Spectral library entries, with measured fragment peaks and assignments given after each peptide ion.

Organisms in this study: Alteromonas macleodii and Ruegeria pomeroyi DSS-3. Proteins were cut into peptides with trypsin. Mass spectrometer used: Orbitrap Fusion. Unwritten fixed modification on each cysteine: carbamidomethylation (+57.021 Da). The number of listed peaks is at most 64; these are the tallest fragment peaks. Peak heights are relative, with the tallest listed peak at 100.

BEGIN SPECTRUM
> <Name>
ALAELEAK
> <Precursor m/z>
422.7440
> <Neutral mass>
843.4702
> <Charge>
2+
Peak m/z,height (%),ion
155.081,8,
157.097,14,
157.133,100,a2
171.149,27,
173.092,8,AE-CO internal
173.128,7,
175.119,13,
183.113,3,
185.128,32,b2
197.129,4,
199.144,5,
200.139,5,y2-H2O
201.087,24,AE internal
201.123,8,y2-NH3
203.121,5,
205.100,5,
215.139,5,EL-CO internal
218.150,34,y2
225.123,3,EL-H2O internal
243.134,13,EL internal
256.165,3,b3
270.108,17,
272.124,4,
274.187,6,
278.153,5,
288.202,4,
308.157,3,
314.171,20,LAE internal
323.665,14,
329.182,15,y3-H2O
330.659,17,
332.228,3,
341.181,11,
347.192,12,y3
350.134,5,
354.165,3,ELE-H2O internal
369.176,13,
372.176,3,ELE internal
375.199,4,
377.221,3,
401.168,3,
403.230,3,
415.220,3,
443.213,10,AELE internal
460.276,21,y4
500.283,3,
506.239,6,
528.352,9,
535.291,5,
549.269,7,
563.260,25,
571.308,4,y5-H2O
589.318,12,y5
609.324,3,b6-H2O
610.326,5,
611.320,3,
614.350,3,
615.320,3,
642.354,3,
646.321,18,
660.358,58,y6
732.441,3,
744.398,3,
773.441,4,y7
END SPECTRUM
How sure: 0.99